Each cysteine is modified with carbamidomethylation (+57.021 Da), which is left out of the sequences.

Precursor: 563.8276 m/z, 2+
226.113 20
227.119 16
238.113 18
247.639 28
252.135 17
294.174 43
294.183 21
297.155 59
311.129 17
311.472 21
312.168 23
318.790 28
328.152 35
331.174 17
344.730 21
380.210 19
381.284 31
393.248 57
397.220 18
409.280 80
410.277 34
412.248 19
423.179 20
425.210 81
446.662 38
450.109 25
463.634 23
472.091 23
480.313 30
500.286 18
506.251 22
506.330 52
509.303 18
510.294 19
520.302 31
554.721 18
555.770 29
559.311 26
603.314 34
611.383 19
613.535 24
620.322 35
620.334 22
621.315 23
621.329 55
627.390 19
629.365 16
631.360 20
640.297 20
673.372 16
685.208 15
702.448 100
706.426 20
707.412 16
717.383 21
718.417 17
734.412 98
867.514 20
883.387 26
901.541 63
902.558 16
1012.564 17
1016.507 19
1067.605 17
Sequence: PQAQPVLVFK
How sure: 0.99
Modifications: none | Chemical formula: C54H87N13O13 | Precursor mass error: -12.4 ppm | Matched intensity: 38% | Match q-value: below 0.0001 | Termini: one end was not made by the enzyme | Order taken from the database: P1-Q2, P5-V6, V8-K10
Matched peaks:
226.113 20 ?
227.119 16 ?
238.113 18 ?
247.639 28 ?
252.135 17 ?
294.174 43 ?
294.183 21 ?
297.155 59 b3
311.129 17 ?
311.472 21 ?
312.168 23 ?
318.790 28 ?
328.152 35 ?
331.174 17 ?
344.730 21 ?
380.210 19 ?
381.284 31 ?
393.248 57 y3
397.220 18 ?
409.280 80 PVLV internal
410.277 34 ?
412.248 19 ?
423.179 20 ?
425.210 81 b4
446.662 38 ?
450.109 25 ?
463.634 23 ?
472.091 23 ?
480.313 30 ?
500.286 18 ?
506.251 22 ?
506.330 52 y4
509.303 18 ?
510.294 19 ?
520.302 31 ?
554.721 18 ?
555.770 29 ?
559.311 26 ?
603.314 34 b6-H2O
611.383 19 ?
613.535 24 ?
620.322 35 ?
620.334 22 ?
621.315 23 ?
621.329 55 b6
627.390 19 ?
629.365 16 ?
631.360 20 ?
640.297 20 ?
673.372 16 ?
685.208 15 ?
702.448 100 y6
706.426 20 ?
707.412 16 ?
717.383 21 b7-NH3
718.417 17 ?
734.412 98 b7
867.514 20 ?
883.387 26 ?
901.541 63 y8
902.558 16 ?
1012.564 17 y9-NH3
1016.507 19 ?
1067.605 17 ?

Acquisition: The sample: organism: Macaca fascicularis; material: sperm. Proteolytic enzyme: trypsin. Measured on timsTOF Pro.